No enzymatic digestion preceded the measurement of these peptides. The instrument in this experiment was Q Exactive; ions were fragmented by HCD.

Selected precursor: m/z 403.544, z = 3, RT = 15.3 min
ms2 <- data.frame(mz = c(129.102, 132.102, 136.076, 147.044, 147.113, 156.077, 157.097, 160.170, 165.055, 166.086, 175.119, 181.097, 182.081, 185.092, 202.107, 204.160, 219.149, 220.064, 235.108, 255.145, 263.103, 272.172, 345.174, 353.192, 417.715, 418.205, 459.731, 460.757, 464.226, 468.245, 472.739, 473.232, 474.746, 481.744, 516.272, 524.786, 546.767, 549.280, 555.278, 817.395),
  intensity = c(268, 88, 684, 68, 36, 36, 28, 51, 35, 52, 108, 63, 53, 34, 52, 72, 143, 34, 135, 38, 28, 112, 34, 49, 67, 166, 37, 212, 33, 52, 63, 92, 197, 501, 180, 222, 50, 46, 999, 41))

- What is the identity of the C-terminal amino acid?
  Arginine (R).

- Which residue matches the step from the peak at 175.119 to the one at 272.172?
  Measured gap 97.053 versus residue mass 97.053: a match to proline (P).

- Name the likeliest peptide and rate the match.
  VFQERNYPR
Confidence: 0.99
Lower-ranked matches: none close

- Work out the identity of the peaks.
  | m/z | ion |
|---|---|
| 136.076 | immonium Y |
| 175.119 | y1 |
| 219.149 | a2 |
| 255.145 | y2-NH3 |
| 272.172 | y2 |
| 353.192 | y5(2+) |
| 417.715 | y6(2+) |
| 418.205 | y3-NH3 |
| 472.739 | y7-H2O(2+) |
| 473.232 | y7-NH3(2+) |
| 481.744 | y7(2+) |
| 546.767 | y8-NH3(2+) |
| 549.280 | y4 |
| 555.278 | y8(2+) |
| 817.395 | y6-NH3 |

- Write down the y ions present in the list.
  y1, y2, y4, y5, y6, y7 and y8.

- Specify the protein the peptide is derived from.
  Homeodomain-interacting protein kinase 3 (HIPK3, Q9H422), residues 34 to 42.

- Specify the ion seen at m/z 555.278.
  m/z 555.278 represents y8(2+), namely the last 8 residues (FQERNYPR), charge 2+.